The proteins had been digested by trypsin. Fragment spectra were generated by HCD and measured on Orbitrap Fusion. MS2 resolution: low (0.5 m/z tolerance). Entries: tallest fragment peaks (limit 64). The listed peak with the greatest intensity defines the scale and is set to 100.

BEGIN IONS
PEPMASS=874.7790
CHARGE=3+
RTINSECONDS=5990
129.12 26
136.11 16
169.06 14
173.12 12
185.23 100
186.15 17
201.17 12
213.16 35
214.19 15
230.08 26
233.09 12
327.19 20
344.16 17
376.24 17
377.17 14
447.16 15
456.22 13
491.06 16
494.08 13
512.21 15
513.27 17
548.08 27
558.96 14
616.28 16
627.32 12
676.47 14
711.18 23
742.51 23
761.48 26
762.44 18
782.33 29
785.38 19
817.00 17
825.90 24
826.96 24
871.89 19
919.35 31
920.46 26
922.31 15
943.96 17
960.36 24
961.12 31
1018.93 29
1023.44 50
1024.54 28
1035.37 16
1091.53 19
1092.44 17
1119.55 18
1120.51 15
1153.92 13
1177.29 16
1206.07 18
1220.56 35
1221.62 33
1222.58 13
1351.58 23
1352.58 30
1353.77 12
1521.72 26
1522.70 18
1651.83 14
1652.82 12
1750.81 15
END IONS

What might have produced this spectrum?
  VINDNFGIVEGLMTTVHAYTATQK (0.99)

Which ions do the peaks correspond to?
136.11 = Y immonium, 185.23 = a2, 213.16 = b2, 327.19 = b3, 376.24 = y3, 447.16 = y4, 548.08 = y5, 627.32 = b12-H2O 2+, 676.47 = y12 2+, 711.18 = y6, 761.48 = y14 2+, 782.33 = y7, 817.00 = y15-H2O 2+, 825.90 = y15 2+, 919.35 = y8, 960.36 = y18 2+, 1091.53 = y20 2+, 1119.55 = y10, 1120.51 = y10 isotope, 1206.07 = y22 2+, 1220.56 = y11, 1221.62 = y11 isotope, 1351.58 = y12, 1521.72 = y14, 1522.70 = y14 isotope